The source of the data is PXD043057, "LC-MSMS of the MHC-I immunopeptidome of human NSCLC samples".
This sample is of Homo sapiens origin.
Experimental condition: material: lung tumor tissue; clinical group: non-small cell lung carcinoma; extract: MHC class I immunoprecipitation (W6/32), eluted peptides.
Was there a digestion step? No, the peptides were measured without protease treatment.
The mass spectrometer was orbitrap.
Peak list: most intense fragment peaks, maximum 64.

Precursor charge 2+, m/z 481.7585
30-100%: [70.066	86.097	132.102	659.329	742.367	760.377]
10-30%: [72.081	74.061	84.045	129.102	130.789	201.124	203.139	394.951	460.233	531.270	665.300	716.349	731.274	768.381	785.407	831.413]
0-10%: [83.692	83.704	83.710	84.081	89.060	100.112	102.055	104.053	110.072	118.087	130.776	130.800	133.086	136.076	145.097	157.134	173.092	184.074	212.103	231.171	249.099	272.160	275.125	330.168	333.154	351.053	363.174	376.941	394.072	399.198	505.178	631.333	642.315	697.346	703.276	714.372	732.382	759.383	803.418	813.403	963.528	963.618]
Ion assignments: 132.102 [y1+], 203.139 [y2+], 460.233 [b4+], 531.270 [b5+], 659.329 [b6+], 330.168 [b6++], 760.377 [b7+], 831.413 [b8+], 742.367 [b7-H2O+], 813.403 [b8-H2O+], 74.061 [a1+], 631.333 [a6+], 732.382 [a7+], 803.418 [a8+], 145.097 [internal TA-CO], 173.092 [internal TA], 84.045 [immonium Q-NH3], 86.097 [immonium L/I], 104.053 [immonium M]
Putative peptide: TRAMAQTAI
Reliability: 0.99
PTMs: none; Theoretical neutral mass: 961.5015 Da; Explained intensity: 53%; Bond coverage: 5 of 8; Organism: Homo sapiens